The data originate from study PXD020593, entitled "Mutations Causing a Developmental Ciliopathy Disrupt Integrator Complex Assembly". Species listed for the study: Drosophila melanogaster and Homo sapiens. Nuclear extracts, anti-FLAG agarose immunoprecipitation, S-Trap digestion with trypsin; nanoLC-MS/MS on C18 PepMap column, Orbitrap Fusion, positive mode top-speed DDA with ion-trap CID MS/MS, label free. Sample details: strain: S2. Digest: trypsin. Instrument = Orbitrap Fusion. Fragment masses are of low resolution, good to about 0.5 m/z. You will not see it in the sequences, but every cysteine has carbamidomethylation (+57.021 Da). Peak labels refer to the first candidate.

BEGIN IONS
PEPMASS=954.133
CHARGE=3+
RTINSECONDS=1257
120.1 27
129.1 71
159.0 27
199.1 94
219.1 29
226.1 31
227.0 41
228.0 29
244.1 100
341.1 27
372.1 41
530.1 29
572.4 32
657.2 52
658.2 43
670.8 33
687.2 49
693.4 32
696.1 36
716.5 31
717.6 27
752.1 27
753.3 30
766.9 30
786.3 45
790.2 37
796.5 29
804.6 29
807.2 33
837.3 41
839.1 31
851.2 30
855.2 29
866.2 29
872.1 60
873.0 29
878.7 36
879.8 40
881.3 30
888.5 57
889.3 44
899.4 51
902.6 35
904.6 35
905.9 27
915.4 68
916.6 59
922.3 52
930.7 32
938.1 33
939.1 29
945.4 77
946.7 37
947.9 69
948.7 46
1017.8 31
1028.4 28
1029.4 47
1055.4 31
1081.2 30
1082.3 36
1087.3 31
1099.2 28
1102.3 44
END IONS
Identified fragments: 199.1 (a2); 226.1 (y2-H2O); 227.0 (b2); 244.1 (y2); 372.1 (y3); 657.2 (y6); 687.2 (b6 or y12^2+); 753.3 (y20-H2O^3+ or y20-NH3^3+); 786.3 (y7); 915.4 (y8); 1028.4 (y9); 1029.4 (b9); 1102.3 (b19^2+)
Top candidate: LIEETTKDVDDIDESELEEGEVKPK
P(correct): 90%
Not ruled out: none
PTMs: none; Molecular formula: C121H198N28O51; Backbone bonds with an ion: 8 of 24; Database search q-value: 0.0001; Species: Drosophila melanogaster; Order not fixed by the main ion series: E3-V9, D10-E16, G20-V22, P24-K25